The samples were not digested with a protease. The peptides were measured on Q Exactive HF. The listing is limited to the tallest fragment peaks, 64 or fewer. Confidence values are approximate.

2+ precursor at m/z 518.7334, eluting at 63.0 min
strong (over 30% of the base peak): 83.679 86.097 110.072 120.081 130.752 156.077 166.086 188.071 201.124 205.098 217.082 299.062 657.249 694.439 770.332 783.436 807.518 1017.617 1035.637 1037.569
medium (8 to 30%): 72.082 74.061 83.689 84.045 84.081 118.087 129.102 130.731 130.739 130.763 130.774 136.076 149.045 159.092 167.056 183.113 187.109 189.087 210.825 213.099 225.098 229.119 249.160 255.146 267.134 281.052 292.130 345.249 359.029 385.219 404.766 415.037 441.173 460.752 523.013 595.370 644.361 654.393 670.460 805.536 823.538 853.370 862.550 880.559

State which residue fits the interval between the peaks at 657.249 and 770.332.
The separation is 113.083, consistent with leucine or isoleucine (L/I) at residue mass 113.084.

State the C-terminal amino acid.
The residue is phenylalanine (F).

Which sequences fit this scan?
{"SESHTDLTF": 0.99}

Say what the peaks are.
166.09,y1 +F
267.13,y2 +T
217.08,b2 +SE
441.17,b4 +SH
657.25,b6 +TD
770.33,b7 +L
853.37,b8-H2O
189.09,a2
74.06,immonium T
84.05,immonium E-H2O
86.10,immonium L/I
110.07,immonium H
120.08,immonium F
Further peaks fit a co-eluting peptide: EVIVRIIGH [z=2] - y1 156.08, y2 213.10, b2 229.12, y5 595.37, y6 694.44, y7 807.52, b7 823.54, b8 880.56